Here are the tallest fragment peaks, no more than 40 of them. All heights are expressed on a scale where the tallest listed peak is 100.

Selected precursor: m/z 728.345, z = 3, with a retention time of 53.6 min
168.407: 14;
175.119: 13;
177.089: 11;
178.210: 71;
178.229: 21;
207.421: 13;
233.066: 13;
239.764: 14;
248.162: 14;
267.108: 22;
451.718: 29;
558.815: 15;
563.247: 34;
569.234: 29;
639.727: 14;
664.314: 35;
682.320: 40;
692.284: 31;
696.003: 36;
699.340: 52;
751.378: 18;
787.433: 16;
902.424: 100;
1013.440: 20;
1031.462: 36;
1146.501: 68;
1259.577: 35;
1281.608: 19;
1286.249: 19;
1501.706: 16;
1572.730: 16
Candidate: HESGASIK[+114.0429]IDEPLEGSEDR 99%
Mods: a diglycine remnant of ubiquitin on K8; Elemental formula: C89H143N27O37; Calculated monoisotopic mass: 2182.0138 Da; Bonds covered: 10 of 18; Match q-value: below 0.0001; Source protein: Heterogeneous nuclear ribonucleoprotein K (HNRNPK, P61978); Position in protein: 415-433; Observed mass: 2182.013 Da; Order taken from the database: H1-E2, S3-S6, P12-L13, G15-D18
Annotation: 175.119 [y1], 563.247 [y5], 692.284 [y6], 902.424 [y8], 451.718 [y8^2], 1031.462 [y9], 1146.501 [y10], 1259.577 [y11], 1501.706 [y12], 267.108 [b2], 569.234 [b6], 682.320 [b7], 1281.608 [b11], 1013.440 [y9-18], 664.314 [b7-18]

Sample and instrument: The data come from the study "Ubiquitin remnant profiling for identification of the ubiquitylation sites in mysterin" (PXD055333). Material from Homo sapiens was analysed. The sample: strain: HEK293T; material: cells; extract: K-ε-GG ubiquitin remnant peptide enrichment. Digestion of the proteins employed trypsin. Instrument: Orbitrap Fusion Lumos; fragmentation: HCD.